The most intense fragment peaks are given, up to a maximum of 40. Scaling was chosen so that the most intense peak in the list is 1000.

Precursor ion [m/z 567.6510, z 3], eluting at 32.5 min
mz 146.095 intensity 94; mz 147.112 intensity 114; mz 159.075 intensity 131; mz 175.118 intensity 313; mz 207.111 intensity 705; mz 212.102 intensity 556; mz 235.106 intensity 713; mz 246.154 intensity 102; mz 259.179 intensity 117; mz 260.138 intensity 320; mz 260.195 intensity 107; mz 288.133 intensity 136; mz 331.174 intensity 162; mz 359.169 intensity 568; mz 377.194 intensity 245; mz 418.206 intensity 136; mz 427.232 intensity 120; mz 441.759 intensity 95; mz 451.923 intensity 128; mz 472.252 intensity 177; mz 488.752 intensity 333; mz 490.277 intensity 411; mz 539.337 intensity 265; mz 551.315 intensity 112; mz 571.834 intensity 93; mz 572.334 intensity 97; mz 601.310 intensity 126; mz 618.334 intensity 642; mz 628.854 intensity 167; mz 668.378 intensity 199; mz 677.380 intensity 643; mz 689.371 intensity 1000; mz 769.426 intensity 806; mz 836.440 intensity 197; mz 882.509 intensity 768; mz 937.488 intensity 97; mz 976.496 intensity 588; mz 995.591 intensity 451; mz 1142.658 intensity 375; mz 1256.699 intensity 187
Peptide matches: {"YAIPNFLLTEHKVR": 0.99}
Monoisotopic mass: 1699.9410 Da
Precursor error: -5.8 ppm
Intensity explained: 59%
Neutral mass: 1699.931 Da
Order not fixed by the main ion series: Y1-A2, H11-V13
Fragment annotation: y1 = 175.12, y4 = 539.34, y5 = 668.38, y6 = 769.43, y7 = 882.51, y7++ = 441.76, y8 = 995.59, y9 = 1142.66, y9++ = 571.83, y10 = 1256.70, y10++ = 628.85, y11++ = 677.38, y11+++ = 451.92, b2 = 235.11, b4-H2O = 427.23, a2 = 207.11, internal-PN = 212.10, internal-PNF = 359.17, internal-IPNF = 472.25, y9++ isotope = 572.33

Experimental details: Origin (species): Flavobacterium johnsoniae UW101. Protease used: trypsin. The mass spectrometer used for acquisition was Orbitrap Fusion Lumos.